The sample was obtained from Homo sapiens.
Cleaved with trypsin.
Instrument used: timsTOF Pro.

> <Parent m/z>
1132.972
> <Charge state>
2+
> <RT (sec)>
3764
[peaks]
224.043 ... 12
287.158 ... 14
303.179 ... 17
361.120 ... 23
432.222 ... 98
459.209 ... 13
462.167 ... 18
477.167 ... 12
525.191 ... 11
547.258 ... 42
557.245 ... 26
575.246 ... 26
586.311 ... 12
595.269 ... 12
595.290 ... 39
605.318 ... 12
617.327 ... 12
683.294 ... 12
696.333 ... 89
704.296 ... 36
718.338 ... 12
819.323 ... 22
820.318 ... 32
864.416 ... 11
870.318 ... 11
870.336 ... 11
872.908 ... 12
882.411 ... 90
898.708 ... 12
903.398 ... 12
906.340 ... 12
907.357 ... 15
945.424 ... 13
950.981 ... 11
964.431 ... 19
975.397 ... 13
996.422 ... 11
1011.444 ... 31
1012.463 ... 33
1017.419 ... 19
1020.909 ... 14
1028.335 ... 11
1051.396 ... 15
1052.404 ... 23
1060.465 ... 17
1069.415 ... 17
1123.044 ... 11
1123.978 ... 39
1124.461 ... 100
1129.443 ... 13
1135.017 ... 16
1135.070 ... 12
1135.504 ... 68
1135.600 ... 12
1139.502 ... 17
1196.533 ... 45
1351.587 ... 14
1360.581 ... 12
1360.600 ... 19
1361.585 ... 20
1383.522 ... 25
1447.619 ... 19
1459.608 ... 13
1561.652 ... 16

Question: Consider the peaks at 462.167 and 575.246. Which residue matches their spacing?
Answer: The observed gap, 113.079, agrees with the residue mass of leucine or isoleucine (L/I), 113.084.

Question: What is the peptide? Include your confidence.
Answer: TMNDLEDSYGQEWTYEQR, 99%

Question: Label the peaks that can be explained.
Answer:
- 303.179: y2
- 432.222: y3
- 595.290: y4
- 696.333: y5
- 882.411: y6
- 1011.444: y7
- 1139.502: y8
- 1196.533: y9
- 1561.652: y12
- 462.167: b4
- 575.246: b5
- 704.296: b6
- 819.323: b7
- 906.340: b8
- 1069.415: b9
- 1383.522: b12
- 864.416: y6-H2O
- 557.245: b5-H2O
- 1051.396: b9-H2O
- 1052.404: b9-NH3
- 547.258: a5
- 1123.978: parent-H2O++
- 1124.461: parent-NH3++
- 361.120: internal-MND